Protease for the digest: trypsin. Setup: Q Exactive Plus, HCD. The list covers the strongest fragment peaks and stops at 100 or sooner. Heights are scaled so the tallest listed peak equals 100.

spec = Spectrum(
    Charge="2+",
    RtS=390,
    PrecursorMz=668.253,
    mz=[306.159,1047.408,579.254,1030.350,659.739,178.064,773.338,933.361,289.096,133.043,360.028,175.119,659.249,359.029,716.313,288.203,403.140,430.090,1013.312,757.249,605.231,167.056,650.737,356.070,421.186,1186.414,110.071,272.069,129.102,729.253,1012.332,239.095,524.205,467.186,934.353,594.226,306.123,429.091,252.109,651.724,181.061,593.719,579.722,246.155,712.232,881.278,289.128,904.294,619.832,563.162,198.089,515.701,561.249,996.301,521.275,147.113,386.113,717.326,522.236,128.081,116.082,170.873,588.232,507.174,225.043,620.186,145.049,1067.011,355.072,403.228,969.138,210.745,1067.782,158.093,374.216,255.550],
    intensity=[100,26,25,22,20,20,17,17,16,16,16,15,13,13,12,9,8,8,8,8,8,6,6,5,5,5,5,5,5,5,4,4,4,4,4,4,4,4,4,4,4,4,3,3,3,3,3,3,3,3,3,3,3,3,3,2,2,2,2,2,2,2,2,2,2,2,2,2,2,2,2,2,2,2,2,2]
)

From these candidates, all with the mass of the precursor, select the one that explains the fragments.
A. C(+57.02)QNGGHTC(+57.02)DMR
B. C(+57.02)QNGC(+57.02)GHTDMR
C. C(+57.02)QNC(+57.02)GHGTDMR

C
Match counts for b and y ions: 11 for A, 14 for B and 18 for C.

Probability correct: 99%
Peak assignments: immonium H (110.071); a1 (133.043); y1-NH3 (158.093); y1 (175.119); int GHG (252.109); b2-NH3 (272.069); b2 (289.096); y2 (306.159); b3-NH3 (386.113); b3 (403.140); y3 (421.186); y8 2+ (467.186); y4 (522.236); y9 2+ (524.205); y5-H2O (561.249); b4 (563.162); y5 (579.254); y10-NH3 2+ (579.722); y10 2+ (588.232); b5 (620.186); parent-H2O 2+ (659.249); parent-NH3 2+ (659.739); y6 (716.313); a6 (729.253); b6 (757.249); y7 (773.338); y8 (933.361); b9-H2O (1012.332); b9-NH3 (1013.312); b9 (1030.350); y9 (1047.408)